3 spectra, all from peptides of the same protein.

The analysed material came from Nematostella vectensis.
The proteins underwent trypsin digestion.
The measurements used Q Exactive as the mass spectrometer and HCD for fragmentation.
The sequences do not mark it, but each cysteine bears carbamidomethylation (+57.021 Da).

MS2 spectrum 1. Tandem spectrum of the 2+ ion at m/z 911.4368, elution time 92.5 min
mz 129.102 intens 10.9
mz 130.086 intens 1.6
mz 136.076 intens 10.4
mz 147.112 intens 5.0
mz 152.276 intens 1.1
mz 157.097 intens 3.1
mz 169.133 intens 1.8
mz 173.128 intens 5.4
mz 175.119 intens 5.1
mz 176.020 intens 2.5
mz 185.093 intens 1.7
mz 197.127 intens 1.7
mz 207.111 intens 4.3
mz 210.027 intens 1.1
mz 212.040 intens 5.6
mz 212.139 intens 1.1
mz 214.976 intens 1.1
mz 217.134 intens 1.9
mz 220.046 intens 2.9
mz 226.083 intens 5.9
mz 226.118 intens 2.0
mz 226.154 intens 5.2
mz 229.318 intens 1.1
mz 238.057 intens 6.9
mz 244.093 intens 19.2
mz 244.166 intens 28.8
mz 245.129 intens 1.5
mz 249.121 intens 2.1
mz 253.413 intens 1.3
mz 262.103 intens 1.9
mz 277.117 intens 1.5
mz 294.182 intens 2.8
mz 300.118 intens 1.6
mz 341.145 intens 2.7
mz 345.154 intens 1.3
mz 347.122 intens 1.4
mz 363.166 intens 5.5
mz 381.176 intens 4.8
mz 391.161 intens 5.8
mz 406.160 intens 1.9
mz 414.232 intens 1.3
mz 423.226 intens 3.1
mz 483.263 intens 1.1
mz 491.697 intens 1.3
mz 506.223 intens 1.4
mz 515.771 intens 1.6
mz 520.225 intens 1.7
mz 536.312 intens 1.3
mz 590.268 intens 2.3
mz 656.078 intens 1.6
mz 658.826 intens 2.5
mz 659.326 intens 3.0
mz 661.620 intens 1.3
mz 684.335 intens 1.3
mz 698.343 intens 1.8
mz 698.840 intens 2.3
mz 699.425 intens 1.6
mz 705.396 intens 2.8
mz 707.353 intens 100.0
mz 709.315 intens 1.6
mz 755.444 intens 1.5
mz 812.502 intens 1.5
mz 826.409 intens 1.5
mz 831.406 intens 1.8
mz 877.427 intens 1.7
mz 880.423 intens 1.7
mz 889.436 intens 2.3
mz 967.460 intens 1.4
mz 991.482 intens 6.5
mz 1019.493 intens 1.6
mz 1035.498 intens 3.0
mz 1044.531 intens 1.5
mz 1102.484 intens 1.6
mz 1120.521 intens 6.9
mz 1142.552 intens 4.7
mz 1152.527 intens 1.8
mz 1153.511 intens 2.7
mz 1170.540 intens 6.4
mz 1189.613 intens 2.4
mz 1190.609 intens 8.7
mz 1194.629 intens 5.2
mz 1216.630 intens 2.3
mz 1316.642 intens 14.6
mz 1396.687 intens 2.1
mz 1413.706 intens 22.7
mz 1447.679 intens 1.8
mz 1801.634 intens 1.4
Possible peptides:
1. SSSFPPVENGDFNSLPK - confident, 99%
Assignments: y(1)-H2O (129.102), y(1)-NH3 (130.086), y(1) (147.112), int. PV-CO (169.133), int. PV (197.127), int. FP-CO (217.134), y(2)-H2O (226.154), b(3)-H2O (244.093), y(2) (244.166), int. FP (245.129), b(3) (262.103), int. PPV (294.182), b(4)-H2O (391.161), int. PPVE (423.226), b(5) (506.223), y(12)++ (658.826), y(12)++ 13C (659.326), b(7)-H2O (684.335), y(13)-H2O++ (698.343), y(13)-NH3++ (698.840), y(6) (705.396), y(13)++ (707.353), y(9) (991.482), y(10) (1120.521), y(12) (1316.642), y(13) (1413.706)

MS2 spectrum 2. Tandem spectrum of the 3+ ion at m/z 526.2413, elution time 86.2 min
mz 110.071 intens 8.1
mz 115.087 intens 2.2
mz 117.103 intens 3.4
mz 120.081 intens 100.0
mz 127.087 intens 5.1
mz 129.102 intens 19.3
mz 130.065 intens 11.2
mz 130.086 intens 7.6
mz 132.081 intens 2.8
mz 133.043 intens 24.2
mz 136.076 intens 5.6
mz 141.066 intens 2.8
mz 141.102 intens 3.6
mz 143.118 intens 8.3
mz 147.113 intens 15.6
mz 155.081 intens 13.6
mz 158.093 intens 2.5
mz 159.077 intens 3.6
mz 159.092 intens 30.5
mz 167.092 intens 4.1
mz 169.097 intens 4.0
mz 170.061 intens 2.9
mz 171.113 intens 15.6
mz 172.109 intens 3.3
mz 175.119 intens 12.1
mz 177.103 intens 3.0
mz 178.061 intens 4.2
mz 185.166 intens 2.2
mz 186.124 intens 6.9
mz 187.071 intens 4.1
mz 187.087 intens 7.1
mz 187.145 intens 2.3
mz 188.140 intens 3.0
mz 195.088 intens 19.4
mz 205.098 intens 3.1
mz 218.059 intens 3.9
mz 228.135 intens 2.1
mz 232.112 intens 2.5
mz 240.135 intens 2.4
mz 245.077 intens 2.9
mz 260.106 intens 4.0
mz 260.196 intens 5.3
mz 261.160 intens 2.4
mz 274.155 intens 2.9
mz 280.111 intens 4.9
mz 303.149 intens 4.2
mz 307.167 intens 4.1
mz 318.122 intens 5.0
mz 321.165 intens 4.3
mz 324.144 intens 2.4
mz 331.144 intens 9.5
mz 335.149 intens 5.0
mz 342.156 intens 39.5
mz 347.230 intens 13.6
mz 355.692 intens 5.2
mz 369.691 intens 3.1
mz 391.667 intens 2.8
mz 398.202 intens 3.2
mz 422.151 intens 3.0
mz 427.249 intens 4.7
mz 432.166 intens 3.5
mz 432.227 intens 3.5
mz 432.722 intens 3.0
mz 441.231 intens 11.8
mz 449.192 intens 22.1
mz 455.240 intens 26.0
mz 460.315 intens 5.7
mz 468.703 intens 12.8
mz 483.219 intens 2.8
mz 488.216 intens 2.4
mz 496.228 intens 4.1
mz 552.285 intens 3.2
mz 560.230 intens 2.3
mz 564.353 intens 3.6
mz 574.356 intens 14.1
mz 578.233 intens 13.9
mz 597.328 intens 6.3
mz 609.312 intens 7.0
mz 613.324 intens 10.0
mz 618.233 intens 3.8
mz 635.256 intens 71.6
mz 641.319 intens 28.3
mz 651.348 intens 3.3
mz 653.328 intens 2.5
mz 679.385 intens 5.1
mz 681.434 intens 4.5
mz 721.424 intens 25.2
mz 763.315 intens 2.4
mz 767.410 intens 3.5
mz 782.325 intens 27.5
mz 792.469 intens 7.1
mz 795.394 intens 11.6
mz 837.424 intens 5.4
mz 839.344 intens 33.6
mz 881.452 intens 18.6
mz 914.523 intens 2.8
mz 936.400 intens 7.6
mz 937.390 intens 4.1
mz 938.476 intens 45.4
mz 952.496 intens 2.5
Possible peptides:
1. GHFLWPGFGENCR - confident, 99%
Assignments: H immonium (110.071), F immonium (120.081), int. PG-CO (127.087), C(cam) immonium (133.043), int. PG (155.081), y(1)-NH3 (158.093), int. GE-CO (159.077), W immonium (159.092), a(2) (167.092), y(1) (175.119), int. GF-CO (177.103), int. GE (187.071), b(2) (195.088), int. GF (205.098), int. FL (261.160), y(2)-NH3 (318.122), b(5)++ (321.165), b(3)-H2O (324.144), y(2) (335.149), b(3) (342.156), b(6)++ (369.691), y(6)++ (391.667), b(7)++ (398.202), a(4) (427.249), y(3)-NH3 (432.166), y(3) (449.192), b(4) (455.240), y(8)++ (468.703), int. PGFGE (488.216), y(4)-H2O (560.230), y(4) (578.233), a(5) (613.324), y(5)-NH3 (618.233), y(5) (635.256), b(5) (641.319), y(6) (782.325), b(7) (795.394), y(7) (839.344), y(8) (936.400)

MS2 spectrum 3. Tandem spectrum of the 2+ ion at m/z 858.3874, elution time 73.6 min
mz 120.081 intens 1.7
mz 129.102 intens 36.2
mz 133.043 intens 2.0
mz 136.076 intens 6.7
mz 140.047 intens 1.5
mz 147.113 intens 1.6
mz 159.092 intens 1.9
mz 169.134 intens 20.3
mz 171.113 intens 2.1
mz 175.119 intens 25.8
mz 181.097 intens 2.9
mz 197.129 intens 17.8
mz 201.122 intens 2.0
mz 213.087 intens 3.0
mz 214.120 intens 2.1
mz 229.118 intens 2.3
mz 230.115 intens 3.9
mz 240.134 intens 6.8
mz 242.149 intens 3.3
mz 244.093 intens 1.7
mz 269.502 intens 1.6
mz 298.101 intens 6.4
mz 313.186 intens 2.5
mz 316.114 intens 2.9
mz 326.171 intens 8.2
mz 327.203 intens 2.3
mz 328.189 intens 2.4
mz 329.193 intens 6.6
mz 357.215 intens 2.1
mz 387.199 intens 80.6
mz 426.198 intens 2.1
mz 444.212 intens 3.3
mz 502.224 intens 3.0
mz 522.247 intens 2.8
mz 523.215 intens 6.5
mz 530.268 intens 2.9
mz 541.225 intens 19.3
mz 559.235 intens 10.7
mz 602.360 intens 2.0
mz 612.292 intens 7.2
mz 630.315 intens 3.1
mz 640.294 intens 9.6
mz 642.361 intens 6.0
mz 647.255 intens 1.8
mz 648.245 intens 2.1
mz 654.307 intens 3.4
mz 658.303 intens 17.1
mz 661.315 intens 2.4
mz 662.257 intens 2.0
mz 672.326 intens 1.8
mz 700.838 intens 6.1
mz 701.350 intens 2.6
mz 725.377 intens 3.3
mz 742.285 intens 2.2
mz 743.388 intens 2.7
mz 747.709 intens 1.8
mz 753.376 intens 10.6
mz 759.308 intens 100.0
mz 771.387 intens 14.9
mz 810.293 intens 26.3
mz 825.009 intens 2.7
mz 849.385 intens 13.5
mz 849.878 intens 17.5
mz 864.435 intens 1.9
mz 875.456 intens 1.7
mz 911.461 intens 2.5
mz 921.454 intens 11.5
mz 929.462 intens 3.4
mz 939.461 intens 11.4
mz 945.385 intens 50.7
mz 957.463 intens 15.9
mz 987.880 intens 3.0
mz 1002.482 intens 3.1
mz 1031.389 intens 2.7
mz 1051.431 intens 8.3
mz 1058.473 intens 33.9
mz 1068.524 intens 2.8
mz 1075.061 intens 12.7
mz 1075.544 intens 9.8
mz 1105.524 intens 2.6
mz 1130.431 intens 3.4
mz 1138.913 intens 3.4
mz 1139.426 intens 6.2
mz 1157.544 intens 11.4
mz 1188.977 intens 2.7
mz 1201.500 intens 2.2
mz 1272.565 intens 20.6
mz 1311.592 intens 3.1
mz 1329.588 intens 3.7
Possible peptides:
1. EGEKDVLWPCDPDR - confident, 99%
Assignments: C(cam) immonium (133.043), W immonium (159.092), y(1) (175.119), int. DP (213.087), b(3)-H2O (298.101), b(3) (316.114), int. DVL (328.189), y(3) (387.199), b(4)-H2O (426.198), b(4) (444.212), y(4) (502.224), b(5)-H2O (541.225), b(5) (559.235), b(6)-H2O (640.294), b(6) (658.303), y(5) (662.257), y(11)++ (700.838), y(6)-NH3 (742.285), b(7)-H2O (753.376), y(6) (759.308), b(7) (771.387), precursor-H2O++ (849.385), precursor-NH3++ (849.878), b(8)-H2O (939.461), y(7) (945.385), b(8) (957.463), y(8) (1058.473), y(9) (1157.544), y(10) (1272.565), b(11) (1329.588)

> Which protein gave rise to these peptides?
phosphoenolpyruvate carboxykinase (GTP) (NEMVEDRAFT_v1g103590, A7S418).

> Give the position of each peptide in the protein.
SSSFPPVENGDFNSLPK (2-18), EGEKDVLWPCDPDR (199-212), GHFLWPGFGENCR (522-534).

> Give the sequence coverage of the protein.
44 of 622 residues (7%).